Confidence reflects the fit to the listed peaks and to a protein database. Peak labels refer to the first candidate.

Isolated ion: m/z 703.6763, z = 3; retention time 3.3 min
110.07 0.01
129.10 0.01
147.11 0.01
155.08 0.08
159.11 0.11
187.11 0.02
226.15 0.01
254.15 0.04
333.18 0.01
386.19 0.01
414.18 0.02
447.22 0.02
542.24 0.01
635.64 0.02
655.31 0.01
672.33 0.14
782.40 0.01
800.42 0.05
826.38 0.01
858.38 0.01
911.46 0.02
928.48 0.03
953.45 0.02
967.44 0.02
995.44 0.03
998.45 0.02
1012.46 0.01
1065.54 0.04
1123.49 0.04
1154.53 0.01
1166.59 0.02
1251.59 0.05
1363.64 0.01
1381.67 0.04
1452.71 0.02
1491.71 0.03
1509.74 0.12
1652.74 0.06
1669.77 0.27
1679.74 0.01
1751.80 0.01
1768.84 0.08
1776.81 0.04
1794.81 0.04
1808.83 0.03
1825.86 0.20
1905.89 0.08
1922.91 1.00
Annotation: 1922.91 = y18; 1669.77 = y15; 1825.86 = y17; 672.33 = y6; 1509.74 = y14; 159.11 = a2; 155.08 = int(PG); 1768.84 = y16; 1905.89 = y18-NH3; 1652.74 = y15-NH3; 800.42 = y7; 254.15 = int(VPG); 1381.67 = y12; 1065.54 = y9; 1808.83 = y17-NH3; 928.48 = y8; 187.11 = b2; 414.18 = int(PGVC[Carbamidomethyl]); 953.45 = y18-NH3^2; 1452.71 = y13; 911.46 = y8-NH3; 447.22 = y4; 1166.59 = y10; 129.10 = y1-H2O; 110.07 = imm(H); 826.38 = y15-H2O^2; 226.15 = int(KP); 1751.80 = y16-NH3; 542.24 = int(PGVC[Carbamidomethyl]GA); 147.11 = y1; 333.18 = y3
Peptide candidates:
1. SVPGVC[Carbamidomethyl]GASQTHQKPQNGEK (99%)
Theoretical neutral mass: 2108.0069 Da
Error: +0.1 ppm
Observed mass: 2108.007 Da

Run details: The protein sample was treated with trypsin for digestion. Which instrument? Orbitrap Fusion Lumos.